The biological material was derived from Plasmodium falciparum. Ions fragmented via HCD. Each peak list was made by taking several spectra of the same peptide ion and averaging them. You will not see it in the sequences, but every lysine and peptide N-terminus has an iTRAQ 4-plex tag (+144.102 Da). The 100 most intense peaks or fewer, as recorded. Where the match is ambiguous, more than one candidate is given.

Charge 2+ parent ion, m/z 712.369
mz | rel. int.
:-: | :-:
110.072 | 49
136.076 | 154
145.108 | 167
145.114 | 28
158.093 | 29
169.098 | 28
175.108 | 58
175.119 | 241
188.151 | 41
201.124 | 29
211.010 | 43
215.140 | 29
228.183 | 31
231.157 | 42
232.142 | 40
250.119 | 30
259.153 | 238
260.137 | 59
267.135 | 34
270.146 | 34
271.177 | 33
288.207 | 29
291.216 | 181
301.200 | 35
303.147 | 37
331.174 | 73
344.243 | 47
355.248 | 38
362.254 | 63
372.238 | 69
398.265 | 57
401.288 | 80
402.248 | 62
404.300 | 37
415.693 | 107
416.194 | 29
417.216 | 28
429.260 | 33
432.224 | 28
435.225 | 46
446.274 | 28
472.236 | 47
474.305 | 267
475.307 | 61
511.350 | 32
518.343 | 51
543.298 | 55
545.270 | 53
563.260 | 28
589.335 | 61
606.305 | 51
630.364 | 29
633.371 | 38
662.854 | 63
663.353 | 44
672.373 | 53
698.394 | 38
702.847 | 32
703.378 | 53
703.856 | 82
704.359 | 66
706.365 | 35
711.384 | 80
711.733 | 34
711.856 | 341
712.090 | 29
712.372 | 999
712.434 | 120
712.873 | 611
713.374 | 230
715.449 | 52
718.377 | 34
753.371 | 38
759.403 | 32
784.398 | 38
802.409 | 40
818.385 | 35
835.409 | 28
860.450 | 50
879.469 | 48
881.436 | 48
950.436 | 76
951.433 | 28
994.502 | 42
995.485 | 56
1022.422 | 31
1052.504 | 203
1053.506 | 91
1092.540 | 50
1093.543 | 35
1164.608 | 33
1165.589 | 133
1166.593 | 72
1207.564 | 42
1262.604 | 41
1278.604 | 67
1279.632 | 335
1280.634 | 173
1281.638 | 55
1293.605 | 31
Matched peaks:
ion	m/z
y1	175.119
y2	288.207
y4	474.305
y5	589.335
y6	718.377
y7	881.436
y8	995.485
y9	1052.504
y10	1165.589
b1	259.153
b2	372.238
b3	429.260
b4	543.298
b5	706.365
b6	835.409
b7	950.436
y1-NH3	158.093
y2-NH3	271.177
b6-NH3	818.385
a1	231.157
a2	344.243
precursor-NH3^2	703.856
precursor^2	712.372
immonium Y	136.076
intact tag	145.108
y4 13C	475.307
precursor-NH3^2 13C	704.359
precursor^2 13C	712.873
precursor^2 13C2	713.374
b7 13C	951.433
y9 13C	1053.506
y10 13C	1166.593
Best hit: NIGNYEDVSIR
Certainty: confident, 99%
PTMs: only the fixed ones
Molecular formula: C58[13C]3H98N17[15N]O21
Matched intensity: 53%
Order taken from the database: V8-S9